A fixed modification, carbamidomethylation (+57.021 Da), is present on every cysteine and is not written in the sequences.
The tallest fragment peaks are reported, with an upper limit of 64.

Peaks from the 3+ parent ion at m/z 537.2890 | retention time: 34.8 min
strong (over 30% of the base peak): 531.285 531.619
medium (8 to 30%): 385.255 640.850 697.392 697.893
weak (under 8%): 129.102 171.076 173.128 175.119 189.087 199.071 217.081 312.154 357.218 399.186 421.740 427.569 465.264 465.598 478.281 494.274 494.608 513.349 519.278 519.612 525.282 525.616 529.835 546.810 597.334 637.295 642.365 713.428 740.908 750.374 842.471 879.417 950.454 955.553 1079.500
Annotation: y1 175.12 | y3 385.26 | y4 513.35 | y6 713.43 | y6²⁺ 357.22 | y7 842.47 | y7²⁺ 421.74 | y8 955.55 | y8²⁺ 478.28 | y9²⁺ 546.81 | y10²⁺ 597.33 | y11²⁺ 640.85 | y11³⁺ 427.57 | y12²⁺ 697.39 | y12³⁺ 465.26 | y13²⁺ 740.91 | y13³⁺ 494.27 | b2 217.08 | b2-H2O 199.07 | b3-H2O 312.15 | b4-H2O 399.19 | b6-H2O 637.30 | b7-H2O 750.37 | b8-H2O 879.42 | b9-H2O 950.45 | b10-H2O 1079.50 | a2 189.09 | precursor-H2O³⁺ 531.29 | y12³⁺ 13C 465.60 | y13³⁺ 13C 494.61 | precursor-H2O³⁺ 13C 531.62 | y12²⁺ 13C 697.89
First choice: Q[Deamidated]SLSTHLEAEKPLR - 0.99
Calculated mass: 1608.8471 Da
Precursor mass error: -1.2 ppm
Share of listed intensity explained: 91%
Bonds covered: 11 of 13
Measured neutral mass: 1608.845 Da
Residues the ladder does not order: A9-E10, P12-L13

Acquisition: Species of origin: Homo sapiens. The peptides result from digestion with trypsin. Fragment ions were generated by HCD.